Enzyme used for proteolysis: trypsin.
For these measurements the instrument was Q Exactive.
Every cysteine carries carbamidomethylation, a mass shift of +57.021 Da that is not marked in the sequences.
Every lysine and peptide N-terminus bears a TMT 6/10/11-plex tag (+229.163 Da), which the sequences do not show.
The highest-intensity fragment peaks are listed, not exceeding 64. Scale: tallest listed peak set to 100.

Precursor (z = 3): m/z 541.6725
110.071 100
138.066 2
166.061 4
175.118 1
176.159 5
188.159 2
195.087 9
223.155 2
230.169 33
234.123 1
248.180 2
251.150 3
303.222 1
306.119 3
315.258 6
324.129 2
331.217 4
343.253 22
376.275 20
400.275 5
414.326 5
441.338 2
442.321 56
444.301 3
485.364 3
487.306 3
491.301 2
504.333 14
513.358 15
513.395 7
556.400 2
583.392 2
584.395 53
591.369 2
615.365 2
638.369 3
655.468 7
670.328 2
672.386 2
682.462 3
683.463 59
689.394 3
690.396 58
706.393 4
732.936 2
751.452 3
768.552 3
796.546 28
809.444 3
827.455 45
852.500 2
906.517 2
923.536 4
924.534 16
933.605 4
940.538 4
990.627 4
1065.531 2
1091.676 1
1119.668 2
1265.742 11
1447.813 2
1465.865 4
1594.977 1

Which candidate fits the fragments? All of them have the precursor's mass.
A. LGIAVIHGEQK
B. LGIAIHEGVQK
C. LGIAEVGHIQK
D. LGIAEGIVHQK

A, that is, LGIAVIHGEQK. Count the b and y ions that match: 14 for A, 7 for B, 7 for C and 7 for D.

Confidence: 0.99
Identified fragments: {"imm(H)": 110.071, "internal HG": 195.087, "internal IH-CO": 223.155, "intact tag": 230.169, "internal IH": 251.150, "internal HGE-H2O": 306.119, "a1": 315.258, "internal HGE": 324.129, "b1": 343.253, "y1": 376.275, "b2": 400.275, "a3": 485.364, "y2-NH3": 487.306, "y2": 504.333, "b3": 513.358, "a4": 556.400, "b4": 584.395, "y3-H2O": 615.365, "a5": 655.468, "y4-H2O": 672.386, "b5": 683.463, "y4": 690.396, "a6": 768.552, "b6": 796.546, "y5-H2O": 809.444, "y5": 827.455, "b7": 933.605, "y6": 940.538, "b8": 990.627, "a9": 1091.676, "b9": 1119.668}